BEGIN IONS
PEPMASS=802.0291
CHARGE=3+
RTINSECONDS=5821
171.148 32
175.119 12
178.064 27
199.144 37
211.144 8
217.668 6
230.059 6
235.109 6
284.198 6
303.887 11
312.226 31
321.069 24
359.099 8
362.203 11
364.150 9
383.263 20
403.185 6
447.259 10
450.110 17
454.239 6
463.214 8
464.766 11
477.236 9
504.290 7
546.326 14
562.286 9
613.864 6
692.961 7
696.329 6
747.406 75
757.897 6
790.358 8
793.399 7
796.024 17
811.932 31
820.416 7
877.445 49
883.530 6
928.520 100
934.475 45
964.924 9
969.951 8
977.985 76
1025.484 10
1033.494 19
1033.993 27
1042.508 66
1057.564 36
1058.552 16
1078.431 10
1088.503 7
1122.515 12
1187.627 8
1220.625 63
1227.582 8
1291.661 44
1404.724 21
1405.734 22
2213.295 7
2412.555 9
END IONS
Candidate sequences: {"C(+57.02)C(+57.02)ESNMEPLFEGYIETLRR": 0.99}
Chemical formula: C101H158N28O34S3
Calculated mass: 2403.0657 Da
Protein match: Keratin type II (Krt83, Q61726)
Protein positions: 160-178
Measured neutral mass: 2403.065 Da
Marked peaks: 175.119 [y1], 321.069 [b2], 450.110 [b3], 504.290 [y8 2+], 747.406 [y12 2+], 796.024 [prec-H2O 3+], 811.932 [y13 2+], 877.445 [y14 2+], 934.475 [y15 2+], 977.985 [y16 2+], 1033.494 [y17-H2O 2+], 1033.993 [y17-NH3 2+], 1042.508 [y17 2+], 1122.515 [y18 2+]

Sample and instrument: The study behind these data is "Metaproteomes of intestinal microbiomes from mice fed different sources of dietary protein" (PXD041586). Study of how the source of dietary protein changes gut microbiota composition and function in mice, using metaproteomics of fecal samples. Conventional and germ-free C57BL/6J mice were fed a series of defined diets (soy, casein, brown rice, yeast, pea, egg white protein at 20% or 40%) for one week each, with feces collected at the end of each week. The sample: strain: C57BL/6J; material: feces; treatment: 20% casein protein diet. Digested with trypsin. Which instrument and fragmentation? Q Exactive HF and HCD.